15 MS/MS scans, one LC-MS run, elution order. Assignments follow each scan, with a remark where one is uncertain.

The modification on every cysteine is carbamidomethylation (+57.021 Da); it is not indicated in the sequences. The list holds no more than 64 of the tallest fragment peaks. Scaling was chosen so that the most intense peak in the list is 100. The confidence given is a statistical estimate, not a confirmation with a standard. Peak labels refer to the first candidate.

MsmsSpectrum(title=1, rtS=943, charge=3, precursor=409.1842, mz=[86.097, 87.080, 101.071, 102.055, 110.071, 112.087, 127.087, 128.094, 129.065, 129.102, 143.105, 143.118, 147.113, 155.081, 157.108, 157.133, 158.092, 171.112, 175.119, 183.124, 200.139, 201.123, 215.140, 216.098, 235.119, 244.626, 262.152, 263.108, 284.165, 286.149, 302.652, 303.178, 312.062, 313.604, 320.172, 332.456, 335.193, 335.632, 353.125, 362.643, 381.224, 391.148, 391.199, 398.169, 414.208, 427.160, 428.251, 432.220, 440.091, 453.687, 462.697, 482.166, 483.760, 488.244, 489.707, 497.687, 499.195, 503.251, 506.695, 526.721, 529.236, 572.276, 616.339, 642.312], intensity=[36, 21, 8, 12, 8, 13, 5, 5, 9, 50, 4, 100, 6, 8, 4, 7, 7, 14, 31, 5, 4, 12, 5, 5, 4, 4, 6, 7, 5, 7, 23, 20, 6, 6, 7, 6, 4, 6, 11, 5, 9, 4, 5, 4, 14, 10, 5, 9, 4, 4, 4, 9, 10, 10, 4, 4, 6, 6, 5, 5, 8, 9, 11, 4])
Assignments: no assignments
Assignment: unknown
Measured neutral mass: 1224.531 Da

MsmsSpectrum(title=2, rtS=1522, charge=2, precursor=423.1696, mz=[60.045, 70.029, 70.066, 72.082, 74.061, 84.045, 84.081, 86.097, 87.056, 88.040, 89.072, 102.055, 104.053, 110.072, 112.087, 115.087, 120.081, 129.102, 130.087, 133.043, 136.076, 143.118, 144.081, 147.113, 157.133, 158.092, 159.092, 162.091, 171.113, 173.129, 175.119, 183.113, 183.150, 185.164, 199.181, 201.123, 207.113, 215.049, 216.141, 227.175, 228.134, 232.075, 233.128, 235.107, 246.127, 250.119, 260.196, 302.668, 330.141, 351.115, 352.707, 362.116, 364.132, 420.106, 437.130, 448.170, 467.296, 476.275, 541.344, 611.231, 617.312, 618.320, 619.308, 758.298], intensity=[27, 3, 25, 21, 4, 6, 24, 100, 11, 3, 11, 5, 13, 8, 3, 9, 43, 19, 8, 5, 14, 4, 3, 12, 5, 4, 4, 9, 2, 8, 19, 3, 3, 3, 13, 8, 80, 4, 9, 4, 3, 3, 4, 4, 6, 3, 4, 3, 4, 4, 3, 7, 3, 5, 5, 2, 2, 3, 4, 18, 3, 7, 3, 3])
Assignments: no assignments
Assignment: no reliable match
Measured neutral mass: 844.325 Da

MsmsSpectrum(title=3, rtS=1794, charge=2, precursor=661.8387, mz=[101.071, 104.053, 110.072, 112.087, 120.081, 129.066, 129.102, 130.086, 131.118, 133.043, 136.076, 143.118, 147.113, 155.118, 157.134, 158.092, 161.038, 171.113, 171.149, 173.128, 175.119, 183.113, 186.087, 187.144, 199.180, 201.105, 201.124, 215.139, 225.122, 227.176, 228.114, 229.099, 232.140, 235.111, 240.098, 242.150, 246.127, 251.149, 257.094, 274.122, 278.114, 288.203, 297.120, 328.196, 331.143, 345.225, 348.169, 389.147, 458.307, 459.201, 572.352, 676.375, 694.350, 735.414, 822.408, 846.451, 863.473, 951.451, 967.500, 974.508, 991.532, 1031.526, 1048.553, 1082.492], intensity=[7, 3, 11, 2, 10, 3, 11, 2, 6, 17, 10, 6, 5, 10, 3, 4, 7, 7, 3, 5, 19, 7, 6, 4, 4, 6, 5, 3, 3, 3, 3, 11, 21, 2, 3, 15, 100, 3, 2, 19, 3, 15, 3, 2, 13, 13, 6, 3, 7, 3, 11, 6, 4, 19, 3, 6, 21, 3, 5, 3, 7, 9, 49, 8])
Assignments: no assignments
Assignment: no reliable match
Measured neutral mass: 1321.663 Da

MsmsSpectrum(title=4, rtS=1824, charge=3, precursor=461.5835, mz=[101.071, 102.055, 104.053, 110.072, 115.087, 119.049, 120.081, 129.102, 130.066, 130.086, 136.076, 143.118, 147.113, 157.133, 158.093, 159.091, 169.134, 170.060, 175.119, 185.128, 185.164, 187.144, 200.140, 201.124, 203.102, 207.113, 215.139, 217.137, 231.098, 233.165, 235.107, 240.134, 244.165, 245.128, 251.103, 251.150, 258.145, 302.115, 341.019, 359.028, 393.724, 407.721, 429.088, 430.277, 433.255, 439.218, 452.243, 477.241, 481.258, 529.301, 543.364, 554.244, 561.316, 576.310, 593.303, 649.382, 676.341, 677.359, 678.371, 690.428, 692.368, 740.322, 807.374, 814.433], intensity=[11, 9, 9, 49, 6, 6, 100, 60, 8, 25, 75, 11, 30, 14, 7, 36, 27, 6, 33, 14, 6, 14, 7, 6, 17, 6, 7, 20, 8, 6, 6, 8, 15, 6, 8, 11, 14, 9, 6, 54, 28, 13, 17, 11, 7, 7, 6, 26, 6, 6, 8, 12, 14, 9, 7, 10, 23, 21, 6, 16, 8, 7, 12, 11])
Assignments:
immonium Q: 101.071
immonium H: 110.072
immonium F: 120.081
y1-H2O: 129.102
y1-NH3: 130.086
immonium Y: 136.076
y1: 147.113
y2-NH3: 258.145
b6++: 407.721
b3: 433.255
b7++: 481.258
b6: 814.433
Assignment: YLRPFHFFQK 0.60
Measured neutral mass: 1381.729 Da

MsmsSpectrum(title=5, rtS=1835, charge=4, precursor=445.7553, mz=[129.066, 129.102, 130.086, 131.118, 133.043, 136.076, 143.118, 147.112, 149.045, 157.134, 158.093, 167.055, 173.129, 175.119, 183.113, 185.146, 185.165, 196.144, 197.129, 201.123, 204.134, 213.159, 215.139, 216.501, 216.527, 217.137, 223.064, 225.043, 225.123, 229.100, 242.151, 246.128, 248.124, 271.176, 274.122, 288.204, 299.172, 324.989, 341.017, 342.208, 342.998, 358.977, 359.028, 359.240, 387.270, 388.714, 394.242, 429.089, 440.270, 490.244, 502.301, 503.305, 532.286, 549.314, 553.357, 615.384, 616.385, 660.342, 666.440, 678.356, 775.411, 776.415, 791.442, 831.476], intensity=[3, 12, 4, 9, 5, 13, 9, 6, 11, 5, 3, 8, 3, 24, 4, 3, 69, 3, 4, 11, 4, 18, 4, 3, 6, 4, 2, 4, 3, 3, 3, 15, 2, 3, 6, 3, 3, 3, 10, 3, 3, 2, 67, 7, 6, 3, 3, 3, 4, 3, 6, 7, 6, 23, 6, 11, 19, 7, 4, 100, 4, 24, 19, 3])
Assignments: no assignments
Assignment: unidentified
Measured neutral mass: 1778.992 Da

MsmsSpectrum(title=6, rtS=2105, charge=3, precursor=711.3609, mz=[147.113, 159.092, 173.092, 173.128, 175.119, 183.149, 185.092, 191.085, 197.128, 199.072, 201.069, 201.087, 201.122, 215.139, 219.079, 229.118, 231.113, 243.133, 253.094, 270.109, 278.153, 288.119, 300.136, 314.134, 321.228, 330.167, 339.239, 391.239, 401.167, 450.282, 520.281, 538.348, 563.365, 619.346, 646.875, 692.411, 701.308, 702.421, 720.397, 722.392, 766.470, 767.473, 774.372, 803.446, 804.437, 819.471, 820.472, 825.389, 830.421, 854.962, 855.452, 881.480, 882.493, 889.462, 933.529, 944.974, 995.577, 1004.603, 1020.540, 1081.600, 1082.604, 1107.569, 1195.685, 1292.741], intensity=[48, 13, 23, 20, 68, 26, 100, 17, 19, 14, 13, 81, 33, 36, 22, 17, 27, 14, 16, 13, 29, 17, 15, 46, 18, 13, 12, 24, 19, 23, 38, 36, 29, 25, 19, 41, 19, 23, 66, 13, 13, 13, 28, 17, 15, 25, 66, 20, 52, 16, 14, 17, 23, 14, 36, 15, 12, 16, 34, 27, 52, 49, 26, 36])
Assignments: no assignments
Assignment: none found
Measured neutral mass: 2131.061 Da

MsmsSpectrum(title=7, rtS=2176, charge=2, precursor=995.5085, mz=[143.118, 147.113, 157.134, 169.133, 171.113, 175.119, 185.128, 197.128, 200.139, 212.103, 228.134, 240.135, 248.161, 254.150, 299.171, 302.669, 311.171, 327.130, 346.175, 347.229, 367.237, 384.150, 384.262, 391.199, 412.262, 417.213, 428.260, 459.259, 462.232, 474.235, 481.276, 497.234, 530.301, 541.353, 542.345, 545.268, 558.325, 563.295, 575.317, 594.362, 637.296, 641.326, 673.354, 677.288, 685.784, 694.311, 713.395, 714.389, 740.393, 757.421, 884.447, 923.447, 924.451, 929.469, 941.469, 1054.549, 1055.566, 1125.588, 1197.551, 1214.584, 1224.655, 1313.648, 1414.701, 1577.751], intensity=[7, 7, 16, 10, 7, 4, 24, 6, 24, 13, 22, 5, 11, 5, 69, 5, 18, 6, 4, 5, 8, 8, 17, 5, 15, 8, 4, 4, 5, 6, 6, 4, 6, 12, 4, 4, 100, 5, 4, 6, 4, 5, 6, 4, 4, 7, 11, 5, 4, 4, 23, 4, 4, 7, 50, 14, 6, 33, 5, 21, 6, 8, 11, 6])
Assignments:
internal-LG-CO: 143.118
y1: 147.113
a2: 157.134
internal-LG: 171.113
b2: 185.128
internal-LN-CO: 200.139
internal-PN: 212.103
internal-LN: 228.134
y2: 248.161
b3: 299.171
internal-PNV: 311.171
internal-PND: 327.130
y3: 347.229
internal-GPND: 384.150
internal-NIY: 391.199
y9-H2O++: 462.232
internal-TVCL: 474.235
y5: 558.325
b5: 575.317
internal-PNDPNV: 637.296
y6: 673.354
b7-H2O: 757.421
y8: 884.447
y9-NH3: 924.451
y9: 941.469
y10: 1054.549
y11-NH3: 1197.551
y11: 1214.584
y12: 1313.648
y13: 1414.701
y14: 1577.751
Assignment: ALNIYTVCLGPNDPNVTK via the M+1 peak 0.90
Calculated monoisotopic mass: 1988.0037 Da | Measured neutral mass: 1989.002 Da (M+1 peak)

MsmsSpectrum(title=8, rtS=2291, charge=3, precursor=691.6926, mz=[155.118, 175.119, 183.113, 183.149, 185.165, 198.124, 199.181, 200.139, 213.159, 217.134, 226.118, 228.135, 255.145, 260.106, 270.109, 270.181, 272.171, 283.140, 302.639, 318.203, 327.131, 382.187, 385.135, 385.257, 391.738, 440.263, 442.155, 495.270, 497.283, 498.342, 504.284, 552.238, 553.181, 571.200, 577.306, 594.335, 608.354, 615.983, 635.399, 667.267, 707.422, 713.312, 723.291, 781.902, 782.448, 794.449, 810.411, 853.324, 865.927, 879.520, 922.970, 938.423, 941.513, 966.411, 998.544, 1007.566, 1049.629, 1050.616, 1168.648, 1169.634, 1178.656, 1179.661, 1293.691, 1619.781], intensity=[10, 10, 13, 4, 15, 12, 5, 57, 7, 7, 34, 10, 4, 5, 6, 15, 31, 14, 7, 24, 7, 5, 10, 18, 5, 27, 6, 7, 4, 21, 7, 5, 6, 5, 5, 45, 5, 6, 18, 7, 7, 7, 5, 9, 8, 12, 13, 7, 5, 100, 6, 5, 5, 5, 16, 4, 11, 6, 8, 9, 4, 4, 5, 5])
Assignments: no assignments
Assignment: no reliable match
Measured neutral mass: 2072.056 Da
Several fragments fit a peptide of similar m/z: IVGLGFSLPPPQR [z=2] - y1 175.119, b2 213.159, b3 270.181, y4 497.283, y5 594.335, y6 707.422, y7 794.449, y9 998.544, y11 1168.648

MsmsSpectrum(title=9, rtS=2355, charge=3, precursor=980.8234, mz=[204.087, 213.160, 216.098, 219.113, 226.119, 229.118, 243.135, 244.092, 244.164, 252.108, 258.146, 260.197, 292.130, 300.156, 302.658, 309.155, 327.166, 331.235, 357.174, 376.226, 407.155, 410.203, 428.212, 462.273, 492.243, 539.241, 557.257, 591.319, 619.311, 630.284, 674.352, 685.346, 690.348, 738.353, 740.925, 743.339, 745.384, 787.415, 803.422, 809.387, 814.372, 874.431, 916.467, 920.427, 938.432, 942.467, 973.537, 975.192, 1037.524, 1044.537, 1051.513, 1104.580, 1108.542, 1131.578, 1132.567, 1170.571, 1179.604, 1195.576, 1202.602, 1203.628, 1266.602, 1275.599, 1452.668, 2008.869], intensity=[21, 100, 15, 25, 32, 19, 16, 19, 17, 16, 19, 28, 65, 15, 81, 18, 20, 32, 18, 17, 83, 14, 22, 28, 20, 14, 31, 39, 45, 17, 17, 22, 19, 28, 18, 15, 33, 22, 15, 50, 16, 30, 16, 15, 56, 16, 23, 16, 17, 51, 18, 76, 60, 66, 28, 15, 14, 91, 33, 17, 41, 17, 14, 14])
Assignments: no assignments
Assignment: unknown
Measured neutral mass: 2939.448 Da

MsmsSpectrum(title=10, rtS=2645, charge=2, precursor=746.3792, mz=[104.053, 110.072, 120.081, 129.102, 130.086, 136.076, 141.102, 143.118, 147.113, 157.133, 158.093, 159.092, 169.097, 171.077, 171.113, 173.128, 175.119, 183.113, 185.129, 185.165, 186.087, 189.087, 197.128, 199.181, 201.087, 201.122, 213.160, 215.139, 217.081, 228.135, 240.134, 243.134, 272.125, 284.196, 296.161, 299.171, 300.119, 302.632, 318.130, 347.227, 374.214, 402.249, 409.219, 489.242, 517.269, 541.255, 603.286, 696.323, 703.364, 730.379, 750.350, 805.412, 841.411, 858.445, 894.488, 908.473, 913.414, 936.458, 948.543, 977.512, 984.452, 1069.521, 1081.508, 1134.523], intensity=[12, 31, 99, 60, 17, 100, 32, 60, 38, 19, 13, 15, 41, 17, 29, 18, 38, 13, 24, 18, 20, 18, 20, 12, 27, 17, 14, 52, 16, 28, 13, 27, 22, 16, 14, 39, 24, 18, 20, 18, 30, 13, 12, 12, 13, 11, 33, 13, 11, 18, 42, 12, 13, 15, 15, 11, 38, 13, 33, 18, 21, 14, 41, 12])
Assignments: no assignments
Assignment: no peptide assigned
Measured neutral mass: 1490.744 Da

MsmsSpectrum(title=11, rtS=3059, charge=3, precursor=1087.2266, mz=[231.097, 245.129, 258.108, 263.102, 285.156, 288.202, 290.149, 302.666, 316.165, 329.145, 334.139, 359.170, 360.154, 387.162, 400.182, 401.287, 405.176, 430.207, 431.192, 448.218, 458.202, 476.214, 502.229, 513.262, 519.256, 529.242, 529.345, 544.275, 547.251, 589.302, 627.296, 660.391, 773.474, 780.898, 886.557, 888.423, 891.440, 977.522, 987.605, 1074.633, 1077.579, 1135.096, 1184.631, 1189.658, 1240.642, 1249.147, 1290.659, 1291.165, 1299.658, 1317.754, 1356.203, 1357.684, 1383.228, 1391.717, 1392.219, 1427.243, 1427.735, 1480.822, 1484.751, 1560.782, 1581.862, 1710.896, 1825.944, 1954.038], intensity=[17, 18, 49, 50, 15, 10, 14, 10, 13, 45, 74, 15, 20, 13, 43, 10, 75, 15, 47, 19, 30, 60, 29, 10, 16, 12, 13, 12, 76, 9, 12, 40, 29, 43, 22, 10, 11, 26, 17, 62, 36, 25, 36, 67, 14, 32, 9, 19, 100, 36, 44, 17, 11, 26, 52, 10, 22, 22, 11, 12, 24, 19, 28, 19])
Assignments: no assignments
Assignment: not identified
Measured neutral mass: 3258.658 Da

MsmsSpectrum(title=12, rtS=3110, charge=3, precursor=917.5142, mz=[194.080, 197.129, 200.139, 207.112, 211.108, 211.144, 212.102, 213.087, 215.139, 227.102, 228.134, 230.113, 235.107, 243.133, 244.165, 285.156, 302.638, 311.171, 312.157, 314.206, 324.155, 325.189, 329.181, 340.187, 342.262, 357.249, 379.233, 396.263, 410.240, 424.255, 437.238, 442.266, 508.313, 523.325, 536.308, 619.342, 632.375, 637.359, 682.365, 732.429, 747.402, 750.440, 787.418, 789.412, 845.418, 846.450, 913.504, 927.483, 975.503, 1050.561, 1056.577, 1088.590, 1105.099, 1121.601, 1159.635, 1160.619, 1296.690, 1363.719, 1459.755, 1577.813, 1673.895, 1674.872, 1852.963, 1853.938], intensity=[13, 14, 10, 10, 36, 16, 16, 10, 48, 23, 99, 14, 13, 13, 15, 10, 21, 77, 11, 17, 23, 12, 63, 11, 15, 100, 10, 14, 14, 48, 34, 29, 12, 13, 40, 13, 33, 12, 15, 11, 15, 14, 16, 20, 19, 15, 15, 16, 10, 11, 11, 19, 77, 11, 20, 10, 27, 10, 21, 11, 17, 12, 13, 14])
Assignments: no assignments
Assignment: no confident match
Measured neutral mass: 2749.521 Da

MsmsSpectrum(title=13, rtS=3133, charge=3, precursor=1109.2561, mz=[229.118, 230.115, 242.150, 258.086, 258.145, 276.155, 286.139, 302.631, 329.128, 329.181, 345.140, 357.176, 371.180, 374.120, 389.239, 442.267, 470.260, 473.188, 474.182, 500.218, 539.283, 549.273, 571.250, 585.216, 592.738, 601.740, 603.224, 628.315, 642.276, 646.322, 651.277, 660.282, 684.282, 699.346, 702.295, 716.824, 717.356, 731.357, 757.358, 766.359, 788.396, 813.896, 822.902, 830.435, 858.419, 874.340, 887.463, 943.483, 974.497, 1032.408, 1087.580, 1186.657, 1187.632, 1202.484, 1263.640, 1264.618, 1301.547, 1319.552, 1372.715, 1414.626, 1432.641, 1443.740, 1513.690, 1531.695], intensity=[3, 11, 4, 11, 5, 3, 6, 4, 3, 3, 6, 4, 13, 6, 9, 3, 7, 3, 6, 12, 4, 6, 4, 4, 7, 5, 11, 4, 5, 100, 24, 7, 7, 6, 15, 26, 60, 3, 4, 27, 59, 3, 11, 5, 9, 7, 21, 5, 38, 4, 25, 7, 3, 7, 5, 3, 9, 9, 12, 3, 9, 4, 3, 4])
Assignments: no assignments
Assignment: unidentified
Measured neutral mass: 3324.746 Da

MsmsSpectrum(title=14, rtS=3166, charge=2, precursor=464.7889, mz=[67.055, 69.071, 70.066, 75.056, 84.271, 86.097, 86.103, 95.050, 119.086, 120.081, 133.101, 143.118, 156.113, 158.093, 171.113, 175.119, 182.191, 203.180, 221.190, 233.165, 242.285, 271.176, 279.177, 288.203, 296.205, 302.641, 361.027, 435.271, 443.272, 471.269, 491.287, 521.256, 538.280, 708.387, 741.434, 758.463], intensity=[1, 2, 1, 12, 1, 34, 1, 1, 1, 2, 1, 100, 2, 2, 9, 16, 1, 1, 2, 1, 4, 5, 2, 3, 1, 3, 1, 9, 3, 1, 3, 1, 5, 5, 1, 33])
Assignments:
immonium L/I: 86.097
a2: 143.118
y1-NH3: 158.093
b2: 171.113
y1: 175.119
y2-NH3: 271.176
y2: 288.203
internal-LRSN: 471.269
y6-NH3: 741.434
y6: 758.463
Assignment: GLRSNLLR 0.25
Measured neutral mass: 927.563 Da

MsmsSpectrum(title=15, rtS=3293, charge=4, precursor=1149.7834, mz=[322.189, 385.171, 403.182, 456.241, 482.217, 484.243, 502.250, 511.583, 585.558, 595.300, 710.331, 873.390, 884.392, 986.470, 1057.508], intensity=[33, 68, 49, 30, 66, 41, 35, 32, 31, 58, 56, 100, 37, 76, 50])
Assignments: no assignments
Assignment: no peptide assigned
Measured neutral mass: 4595.104 Da

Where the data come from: The sample material stems from Echinococcus multilocularis. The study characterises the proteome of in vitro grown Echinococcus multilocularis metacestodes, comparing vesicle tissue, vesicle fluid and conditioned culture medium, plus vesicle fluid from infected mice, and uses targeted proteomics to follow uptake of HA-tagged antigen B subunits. The sample: material: metacestode vesicle tissue; method: nanoLC C18, Q Exactive, data-dependent label-free. Proteins were proteolysed with trypsin. These are HCD spectra.